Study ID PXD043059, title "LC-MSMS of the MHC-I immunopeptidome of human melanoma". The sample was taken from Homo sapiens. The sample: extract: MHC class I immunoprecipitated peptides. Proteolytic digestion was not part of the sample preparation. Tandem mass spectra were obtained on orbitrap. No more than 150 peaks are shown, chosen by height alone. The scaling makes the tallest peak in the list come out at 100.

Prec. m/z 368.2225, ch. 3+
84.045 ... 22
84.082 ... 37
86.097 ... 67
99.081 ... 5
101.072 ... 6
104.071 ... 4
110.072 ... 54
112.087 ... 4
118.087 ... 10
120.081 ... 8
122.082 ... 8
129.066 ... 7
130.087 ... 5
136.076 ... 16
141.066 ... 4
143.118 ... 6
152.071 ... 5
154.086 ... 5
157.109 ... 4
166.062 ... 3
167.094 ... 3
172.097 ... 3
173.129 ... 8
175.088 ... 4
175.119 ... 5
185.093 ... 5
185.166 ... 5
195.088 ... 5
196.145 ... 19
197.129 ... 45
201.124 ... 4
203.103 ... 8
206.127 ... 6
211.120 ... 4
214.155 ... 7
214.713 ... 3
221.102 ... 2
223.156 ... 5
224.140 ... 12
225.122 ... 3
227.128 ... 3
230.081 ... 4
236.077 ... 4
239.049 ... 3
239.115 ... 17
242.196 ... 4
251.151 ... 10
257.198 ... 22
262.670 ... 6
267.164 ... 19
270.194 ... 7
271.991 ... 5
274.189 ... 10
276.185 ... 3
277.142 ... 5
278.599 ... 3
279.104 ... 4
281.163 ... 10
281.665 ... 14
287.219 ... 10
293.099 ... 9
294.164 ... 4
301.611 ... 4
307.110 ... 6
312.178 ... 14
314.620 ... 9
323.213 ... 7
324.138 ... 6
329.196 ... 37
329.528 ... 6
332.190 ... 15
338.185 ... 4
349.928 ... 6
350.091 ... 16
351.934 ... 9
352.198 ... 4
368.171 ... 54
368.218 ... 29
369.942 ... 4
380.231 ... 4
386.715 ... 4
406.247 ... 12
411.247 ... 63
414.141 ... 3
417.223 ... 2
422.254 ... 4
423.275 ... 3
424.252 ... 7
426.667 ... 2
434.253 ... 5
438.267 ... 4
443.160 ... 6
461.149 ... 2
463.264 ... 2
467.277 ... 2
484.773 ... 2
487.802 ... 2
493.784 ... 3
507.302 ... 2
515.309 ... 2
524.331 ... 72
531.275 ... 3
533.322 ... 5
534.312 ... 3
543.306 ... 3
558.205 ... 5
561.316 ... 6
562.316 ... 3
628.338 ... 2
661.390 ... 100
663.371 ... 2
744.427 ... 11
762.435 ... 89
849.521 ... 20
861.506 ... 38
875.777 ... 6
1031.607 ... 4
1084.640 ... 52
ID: QLVTHLHRV
Probability: 99%
Formula: C49H83N17O12
Error: +4.5 ppm
From protein: Class E basic helix-loop-helix protein 40 (BHLHE40, O14503)
Location: 170-178
Organism: Homo sapiens
Order taken from the database: none
Matched peaks:
84.045	Imm-Q-NH3
86.097	Imm-L/I
101.072	a1+
110.072	Imm-H
112.087	Imm-R-NH3
118.087	y1+
173.129	internal-VT-CO
201.124	internal-VT
206.127	y3++
211.120	internal-TH-CO
214.155	a2+
221.102	internal-TH-H2O
223.156	internal-HL-CO
224.140	b2-H2O+
225.122	b2-NH3+
239.115	internal-TH
251.151	internal-HL
262.670	y4++
274.189	y2+
281.163	b5-H2O++
338.185	internal-VTH
352.198	internal-THL
411.247	y3+
422.254	y7-H2O++
424.252	b4-H2O+
484.773	b8-NH3++
487.802	y8++
507.302	y4-NH3+
524.331	y4+
561.316	b5-H2O+
562.316	b5-H2O+ isotope
661.390	y5+
744.427	y6-H2O+
762.435	y6+
861.506	y7+